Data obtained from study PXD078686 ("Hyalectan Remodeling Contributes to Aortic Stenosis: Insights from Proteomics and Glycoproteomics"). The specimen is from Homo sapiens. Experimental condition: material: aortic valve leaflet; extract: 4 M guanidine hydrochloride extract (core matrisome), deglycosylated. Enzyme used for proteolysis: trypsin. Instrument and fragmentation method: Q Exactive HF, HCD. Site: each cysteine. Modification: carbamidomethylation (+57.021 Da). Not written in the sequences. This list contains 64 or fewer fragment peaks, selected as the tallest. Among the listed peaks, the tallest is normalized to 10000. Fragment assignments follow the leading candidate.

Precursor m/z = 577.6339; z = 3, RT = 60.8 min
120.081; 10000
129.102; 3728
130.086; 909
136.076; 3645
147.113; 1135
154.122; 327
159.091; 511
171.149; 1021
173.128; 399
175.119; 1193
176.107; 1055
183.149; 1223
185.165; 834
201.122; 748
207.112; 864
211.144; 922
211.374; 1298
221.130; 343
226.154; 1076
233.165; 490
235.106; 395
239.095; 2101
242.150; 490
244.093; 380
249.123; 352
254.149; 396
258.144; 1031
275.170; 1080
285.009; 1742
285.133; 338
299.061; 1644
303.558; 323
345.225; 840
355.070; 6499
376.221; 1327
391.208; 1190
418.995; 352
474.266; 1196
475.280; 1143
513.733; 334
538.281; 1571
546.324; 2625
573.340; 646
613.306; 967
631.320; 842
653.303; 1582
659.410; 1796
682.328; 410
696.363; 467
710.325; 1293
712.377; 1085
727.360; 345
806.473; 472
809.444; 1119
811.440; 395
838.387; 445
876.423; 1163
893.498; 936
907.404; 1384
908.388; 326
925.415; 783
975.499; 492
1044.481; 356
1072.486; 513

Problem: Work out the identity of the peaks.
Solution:
147.113: y1 +K
275.170: y2 +Q
475.280: y4 +SI
546.324: y5 +A
659.410: y6 +I
806.473: y7 +F
893.498: y8 +S
391.208: b3 +RAY
538.281: b4 +F
653.303: b5 +N[Deamidated]
710.325: b6 +G
838.387: b7 +Q
925.415: b8 +S
1072.486: b9 +F
129.102: y1-H2O
130.086: y1-NH3
258.144: y2-NH3
907.404: b8-H2O
908.388: b8-NH3
682.328: a6
1044.481: a9
173.128: SI-CO internal
201.122: SI internal
207.112: AY-CO internal
235.106: AY internal
242.150: IQ internal
120.081: immonium F
136.076: immonium Y

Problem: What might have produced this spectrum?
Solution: {"RAYFN[Deamidated]GQSFIASIQK": "confident, 99%"}

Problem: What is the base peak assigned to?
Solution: It is immonium F at m/z 120.081: the immonium ion of phenylalanine.

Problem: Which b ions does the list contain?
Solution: b3, b4, b5, b6, b7, b8 and b9.

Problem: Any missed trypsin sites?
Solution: 1: after R1.